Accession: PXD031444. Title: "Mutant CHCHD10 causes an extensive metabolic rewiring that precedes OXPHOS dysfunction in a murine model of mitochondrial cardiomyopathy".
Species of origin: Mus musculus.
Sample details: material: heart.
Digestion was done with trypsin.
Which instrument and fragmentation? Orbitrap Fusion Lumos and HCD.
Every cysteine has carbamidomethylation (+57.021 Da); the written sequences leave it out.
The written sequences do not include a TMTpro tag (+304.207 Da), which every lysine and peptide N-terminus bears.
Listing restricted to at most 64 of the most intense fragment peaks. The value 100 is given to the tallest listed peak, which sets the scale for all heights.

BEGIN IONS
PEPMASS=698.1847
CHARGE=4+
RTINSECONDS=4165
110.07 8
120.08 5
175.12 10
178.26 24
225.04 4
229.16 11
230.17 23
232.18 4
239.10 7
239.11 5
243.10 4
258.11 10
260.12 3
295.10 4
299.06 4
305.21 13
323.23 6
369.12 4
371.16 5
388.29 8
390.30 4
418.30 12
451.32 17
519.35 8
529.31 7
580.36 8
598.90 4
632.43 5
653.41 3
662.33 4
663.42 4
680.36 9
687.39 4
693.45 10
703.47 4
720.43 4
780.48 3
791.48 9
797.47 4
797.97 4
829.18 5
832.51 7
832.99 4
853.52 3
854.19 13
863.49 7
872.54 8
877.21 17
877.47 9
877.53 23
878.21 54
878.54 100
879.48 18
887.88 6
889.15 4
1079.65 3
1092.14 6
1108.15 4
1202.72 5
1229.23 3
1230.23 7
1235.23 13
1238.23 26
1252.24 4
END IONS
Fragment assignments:
305.21: tag ion
390.30: a1+
418.30: b1+
451.32: y1+
519.35: b2+
580.36: y2+
598.90: y5++
632.43: b3+
653.41: y9+++
663.42: y6++
693.45: y3+
703.47: b4+
780.48: b13+++
791.48: y13+++
797.47: b9++
797.97: b9++ isotope
832.51: b5+
832.99: b10++
1079.65: y11++
Best hit: LTIAEKEAEAKLEK
Match probability: 0.99
PTMs: only the fixed ones
Formula: C101[13C]28H221N21[15N]8O36
Calculated monoisotopic mass: 2788.7056 Da
Mass error: +1.5 ppm
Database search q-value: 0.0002
Source protein: Bifunctional glutamate/proline--tRNA ligase (Eprs1, Q8CGC7)
Taxon: Mus musculus
Residues whose order the peaks leave open: K6-A8